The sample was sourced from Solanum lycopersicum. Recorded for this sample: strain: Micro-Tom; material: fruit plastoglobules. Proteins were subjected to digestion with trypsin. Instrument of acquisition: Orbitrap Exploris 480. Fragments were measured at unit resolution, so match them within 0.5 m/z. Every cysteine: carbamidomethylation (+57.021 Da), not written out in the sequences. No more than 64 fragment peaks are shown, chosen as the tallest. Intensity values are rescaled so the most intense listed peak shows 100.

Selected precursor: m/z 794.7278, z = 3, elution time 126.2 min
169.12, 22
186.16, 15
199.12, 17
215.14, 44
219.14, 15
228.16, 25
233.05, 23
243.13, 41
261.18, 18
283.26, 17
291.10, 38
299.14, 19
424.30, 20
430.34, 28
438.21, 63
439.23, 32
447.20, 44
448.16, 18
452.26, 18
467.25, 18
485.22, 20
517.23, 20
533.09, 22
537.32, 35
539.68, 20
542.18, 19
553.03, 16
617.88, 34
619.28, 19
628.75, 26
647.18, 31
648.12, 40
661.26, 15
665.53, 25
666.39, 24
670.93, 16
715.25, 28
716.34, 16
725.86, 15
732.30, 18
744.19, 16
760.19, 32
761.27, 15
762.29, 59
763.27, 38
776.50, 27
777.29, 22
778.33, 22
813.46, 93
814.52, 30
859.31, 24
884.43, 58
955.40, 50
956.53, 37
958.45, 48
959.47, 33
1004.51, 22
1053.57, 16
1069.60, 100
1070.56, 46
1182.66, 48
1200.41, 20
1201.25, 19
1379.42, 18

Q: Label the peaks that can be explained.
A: 291.10 y3 +SGK | 438.21 y4 +F | 537.32 y5 +V | 813.46 y7 +FE | 884.43 y8 +A | 955.40 y9 +A | 1069.60 y10 +N | 1182.66 y11 +I | 243.13 b2 +IE | 760.19 b6 | 1004.51 b8 +ED | 1200.41 b10 +PV | 859.31 b15(2+) | 186.16 y2-18 | 485.22 b4-18 | 776.50 b14-18(2+) | 215.14 a2 | 661.26 a5 | 732.30 a6 | 761.27 b6 M+1 | 814.52 y7 M+1 | 956.53 y9 M+1

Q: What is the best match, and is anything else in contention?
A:
- IEPYWAEDPVINAAFEVFSGK | 99%

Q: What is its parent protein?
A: Lipoxygenase (loxC, Q96573), residues 826 to 846.

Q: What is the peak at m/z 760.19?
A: m/z 760.19: b6, the first 6 residues (IEPYWA), charge 1+.

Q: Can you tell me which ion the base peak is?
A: For m/z 1069.60, the assignment is y10: the last 10 residues (NAAFEVFSGK), charge 1+.